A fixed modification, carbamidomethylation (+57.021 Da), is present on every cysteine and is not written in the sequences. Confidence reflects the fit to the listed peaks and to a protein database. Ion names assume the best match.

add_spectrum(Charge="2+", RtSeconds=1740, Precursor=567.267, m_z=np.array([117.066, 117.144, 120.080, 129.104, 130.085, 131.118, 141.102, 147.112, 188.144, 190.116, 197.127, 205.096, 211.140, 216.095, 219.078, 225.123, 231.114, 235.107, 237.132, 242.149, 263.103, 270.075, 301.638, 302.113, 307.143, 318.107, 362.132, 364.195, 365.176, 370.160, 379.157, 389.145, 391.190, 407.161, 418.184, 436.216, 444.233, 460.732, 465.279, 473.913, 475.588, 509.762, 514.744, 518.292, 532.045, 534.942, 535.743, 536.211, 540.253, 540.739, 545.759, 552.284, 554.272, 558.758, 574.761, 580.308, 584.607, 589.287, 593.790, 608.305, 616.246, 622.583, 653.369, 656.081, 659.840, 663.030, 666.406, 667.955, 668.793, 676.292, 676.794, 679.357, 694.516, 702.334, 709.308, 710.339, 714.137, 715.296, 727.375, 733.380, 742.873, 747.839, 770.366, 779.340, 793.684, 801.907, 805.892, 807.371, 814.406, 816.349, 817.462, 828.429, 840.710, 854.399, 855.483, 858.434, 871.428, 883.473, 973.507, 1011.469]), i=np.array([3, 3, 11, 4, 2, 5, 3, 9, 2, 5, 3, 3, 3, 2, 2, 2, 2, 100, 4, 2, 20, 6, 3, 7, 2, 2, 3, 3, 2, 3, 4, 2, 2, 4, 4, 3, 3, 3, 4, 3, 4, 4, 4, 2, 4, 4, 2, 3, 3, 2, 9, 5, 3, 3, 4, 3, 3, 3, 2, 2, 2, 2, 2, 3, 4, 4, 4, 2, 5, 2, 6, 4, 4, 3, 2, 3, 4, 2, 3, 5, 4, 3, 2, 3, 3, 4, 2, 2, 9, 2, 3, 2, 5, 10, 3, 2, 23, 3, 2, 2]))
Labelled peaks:
- 120.080: immonium F
- 130.085: y1-17
- 147.112: y1
- 205.096: internal FG
- 235.107: a2
- 263.103: b2
- 302.113: b3-18
- 364.195: y5^2+
- 389.145: b4-18
- 407.161: b4
- 436.216: y7^2+
- 465.279: y3
- 509.762: y8^2+
- 536.211: b5-18
- 558.758: precursor-17^2+
- 580.308: y4
- 710.339: y5-17
- 727.375: y5
- 814.406: y6
- 854.399: y7-17
- 871.428: y7
Peptide call: DFGSFDK(+43.01)FK
Certainty: moderate

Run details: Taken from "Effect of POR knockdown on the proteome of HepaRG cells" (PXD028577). Organism(s): Homo sapiens. Recorded for this sample: strain: HepaRG; material: differentiated HepaRG cells. Proteins were subjected to digestion with trypsin. These spectra were measured on 6550 iFunnel Q-TOF LC/MS.